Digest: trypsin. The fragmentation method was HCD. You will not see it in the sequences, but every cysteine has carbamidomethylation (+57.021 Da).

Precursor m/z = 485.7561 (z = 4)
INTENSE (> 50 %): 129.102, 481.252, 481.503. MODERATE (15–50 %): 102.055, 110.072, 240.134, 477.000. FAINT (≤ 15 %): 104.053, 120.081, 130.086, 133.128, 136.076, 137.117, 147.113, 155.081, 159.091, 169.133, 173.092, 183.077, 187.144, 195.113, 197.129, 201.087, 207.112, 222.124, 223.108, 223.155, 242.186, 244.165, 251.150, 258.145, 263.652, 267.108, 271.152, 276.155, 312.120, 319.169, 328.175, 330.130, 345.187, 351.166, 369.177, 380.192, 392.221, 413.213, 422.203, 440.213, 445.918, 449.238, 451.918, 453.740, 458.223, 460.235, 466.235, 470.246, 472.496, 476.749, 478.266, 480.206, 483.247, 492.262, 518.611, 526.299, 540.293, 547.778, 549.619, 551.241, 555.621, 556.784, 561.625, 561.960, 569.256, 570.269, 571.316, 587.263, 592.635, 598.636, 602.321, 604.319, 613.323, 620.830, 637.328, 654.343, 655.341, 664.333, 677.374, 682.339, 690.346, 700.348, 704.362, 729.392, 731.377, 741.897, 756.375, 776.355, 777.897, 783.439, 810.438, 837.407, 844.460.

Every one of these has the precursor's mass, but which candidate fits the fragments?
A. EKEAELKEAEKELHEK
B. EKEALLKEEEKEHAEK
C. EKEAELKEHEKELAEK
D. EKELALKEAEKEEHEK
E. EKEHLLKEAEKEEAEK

Answer: A

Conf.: 99%
Explained peaks:
| m/z | ion |
|---|---|
| 102.055 | a1 |
| 110.072 | H immonium |
| 129.102 | y1-H2O |
| 130.086 | y1-NH3 |
| 147.113 | y1 |
| 173.092 | int EA-CO |
| 183.077 | int EA-H2O |
| 201.087 | int EA |
| 207.112 | y3^2 |
| 223.155 | int LH-CO |
| 240.134 | b2-H2O |
| 242.186 | int LK |
| 251.150 | int LH |
| 258.145 | b2 |
| 263.652 | y4^2 |
| 267.108 | int HE |
| 276.155 | y2 |
| 312.120 | int EAE-H2O |
| 319.169 | y5-H2O^2 |
| 328.175 | y5^2 |
| 330.130 | int EAE |
| 369.177 | b3-H2O |
| 380.192 | int ELH |
| 392.221 | y6^2 |
| 413.213 | y3 |
| 440.213 | b4-H2O |
| 451.918 | y11^3 |
| 458.223 | b4 |
| 470.246 | b8-H2O^2 |
| 481.252 | parent-H2O^4 |
| 481.503 | parent-NH3^4 |
| 492.262 | y8^2 |
| 518.611 | y13^3 |
| 526.299 | y4 |
| 547.778 | y9-H2O^2 |
| 555.621 | b14^3 |
| 556.784 | y9^2 |
| 561.625 | y14^3 |
| 561.960 | y14^3 M+1 |
| 569.256 | b5-H2O |
| 587.263 | b5 |
| 598.636 | b15^3 |
| 604.319 | y15^3 |
| 620.830 | y10^2 |
| 637.328 | y5-H2O |
| 655.341 | y5 |
| 677.374 | y11^2 |
| 682.339 | b6-H2O |
| 700.348 | b6 |
| 741.897 | y12^2 |
| 783.439 | y6 |
| 810.438 | b7-H2O |